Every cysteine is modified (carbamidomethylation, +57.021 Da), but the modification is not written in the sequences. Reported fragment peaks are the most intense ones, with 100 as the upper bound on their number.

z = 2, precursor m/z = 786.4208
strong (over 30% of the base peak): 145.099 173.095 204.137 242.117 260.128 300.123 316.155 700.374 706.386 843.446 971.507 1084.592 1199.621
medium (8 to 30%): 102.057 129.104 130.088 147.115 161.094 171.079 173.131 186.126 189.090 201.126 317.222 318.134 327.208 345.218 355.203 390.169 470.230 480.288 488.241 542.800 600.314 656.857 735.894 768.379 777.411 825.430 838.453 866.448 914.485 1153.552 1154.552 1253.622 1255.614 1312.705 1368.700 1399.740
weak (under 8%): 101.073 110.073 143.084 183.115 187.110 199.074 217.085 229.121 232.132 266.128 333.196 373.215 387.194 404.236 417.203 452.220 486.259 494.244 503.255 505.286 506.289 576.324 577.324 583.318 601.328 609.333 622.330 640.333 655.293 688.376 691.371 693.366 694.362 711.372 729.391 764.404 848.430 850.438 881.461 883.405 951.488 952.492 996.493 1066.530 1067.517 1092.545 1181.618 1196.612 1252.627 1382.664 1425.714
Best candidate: TASIDLGAHPEYLGK
Probability correct: 99%
Modifications: none | Elemental formula: C70H110N18O23 | Calculated mass: 1570.7991 Da | Mass error: +17.8 ppm | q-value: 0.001 | Source protein: Ornithine carbamoyltransferase (argF, A0AAW8R9Z6) | Position in protein: 67-81 | Termini: one end was not made by the enzyme | Order taken from the database: none
Marked peaks: immonium E at 102.057, immonium H at 110.073, y1-H2O at 129.104, y1-NH3 at 130.088, a2 at 145.099, y1 at 147.115, b2 at 173.095, int SI-CO at 173.131, int SI-H2O at 183.115, y2-H2O at 186.126, y2-NH3 at 187.110, int SI at 201.126, y2 at 204.137, int ID at 229.121, a3 at 232.132, b3-H2O at 242.117, b3 at 260.128, int GAH at 266.128, int SID at 316.155, y3 at 317.222, a4 at 345.218, b4-H2O at 355.203, b4 at 373.215, int ASID at 387.194, int PEY at 390.169, b5-H2O at 470.230, y4 at 480.288, y9(2+) at 486.259, b5 at 488.241, int PEYL at 503.255, y10(2+) at 542.800, b6-H2O at 583.318, y11(2+) at 600.314, b6 at 601.328, y5 at 609.333, b7-H2O at 640.333, y12(2+) at 656.857, y6-H2O at 688.376, y13-H2O(2+) at 691.371, y13(2+) at 700.374, y6 at 706.386, b8-H2O at 711.372, b8 at 729.391, y14(2+) at 735.894, precursor-H2O(2+) at 777.411, y7-H2O at 825.430, a9 at 838.453, y7 at 843.446, b9-H2O at 848.430, b9 at 866.448, y8 at 914.485, y9 at 971.507, y10 at 1084.592, b11 at 1092.545, y11-H2O at 1181.618, y11 at 1199.621, b12 at 1255.614, y12 at 1312.705, b13 at 1368.700, y13 at 1399.740, b14 at 1425.714

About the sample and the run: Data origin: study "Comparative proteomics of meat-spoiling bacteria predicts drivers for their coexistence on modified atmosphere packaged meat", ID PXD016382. The protease used was trypsin. Spectra were acquired by HCD fragmentation; the instrument was Q Exactive HF-X.